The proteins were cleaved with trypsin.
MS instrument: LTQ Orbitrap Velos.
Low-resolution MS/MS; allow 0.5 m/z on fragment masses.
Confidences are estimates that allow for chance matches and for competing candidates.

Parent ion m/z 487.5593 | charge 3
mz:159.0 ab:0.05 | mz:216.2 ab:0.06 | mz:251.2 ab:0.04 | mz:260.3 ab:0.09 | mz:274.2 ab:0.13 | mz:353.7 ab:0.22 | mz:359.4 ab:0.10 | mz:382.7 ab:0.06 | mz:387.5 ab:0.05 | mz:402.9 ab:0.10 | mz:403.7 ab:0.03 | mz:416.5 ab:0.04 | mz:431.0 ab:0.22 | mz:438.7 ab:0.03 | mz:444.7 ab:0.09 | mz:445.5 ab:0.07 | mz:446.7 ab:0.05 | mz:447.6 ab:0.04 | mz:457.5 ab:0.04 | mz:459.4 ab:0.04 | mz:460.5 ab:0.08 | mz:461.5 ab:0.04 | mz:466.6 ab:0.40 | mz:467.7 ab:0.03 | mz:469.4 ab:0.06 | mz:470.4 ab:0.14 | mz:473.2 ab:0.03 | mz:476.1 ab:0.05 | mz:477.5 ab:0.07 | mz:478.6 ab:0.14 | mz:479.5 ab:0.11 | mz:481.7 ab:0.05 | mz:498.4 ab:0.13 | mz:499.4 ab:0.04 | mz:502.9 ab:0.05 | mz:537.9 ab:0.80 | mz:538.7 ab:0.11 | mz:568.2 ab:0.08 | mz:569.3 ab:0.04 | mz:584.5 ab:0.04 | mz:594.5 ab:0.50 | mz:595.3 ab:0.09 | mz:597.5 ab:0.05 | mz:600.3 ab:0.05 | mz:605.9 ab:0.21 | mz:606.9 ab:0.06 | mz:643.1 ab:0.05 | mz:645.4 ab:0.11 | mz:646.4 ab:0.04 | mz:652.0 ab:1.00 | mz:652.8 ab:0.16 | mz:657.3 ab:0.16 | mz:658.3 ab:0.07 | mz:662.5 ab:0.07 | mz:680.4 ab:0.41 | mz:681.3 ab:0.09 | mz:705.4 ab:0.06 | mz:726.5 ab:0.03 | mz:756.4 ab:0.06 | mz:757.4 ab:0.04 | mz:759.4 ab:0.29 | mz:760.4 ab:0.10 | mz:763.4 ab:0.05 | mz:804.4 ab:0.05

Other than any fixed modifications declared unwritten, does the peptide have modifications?
Yes, report methylthio (MMTS) blocking on C7.

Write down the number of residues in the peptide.
14 residues long.

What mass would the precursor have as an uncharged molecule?
1459.656 Da; that is (m/z − 1.00728) times 3.

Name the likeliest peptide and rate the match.
* TGDIGEC(mmts)HADGVIK - 0.90

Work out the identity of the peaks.
652.0 y12^2, 537.9 y10^2, 594.5 y11^2, 680.4 y13^2, 274.2 b3, 359.4 y3, 444.7 y8^2, 260.3 y2, 584.5 y6-18

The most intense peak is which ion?
For m/z 652.0, the assignment is y12^2: the last 12 residues (DIGECHADGVIK), charge 2+.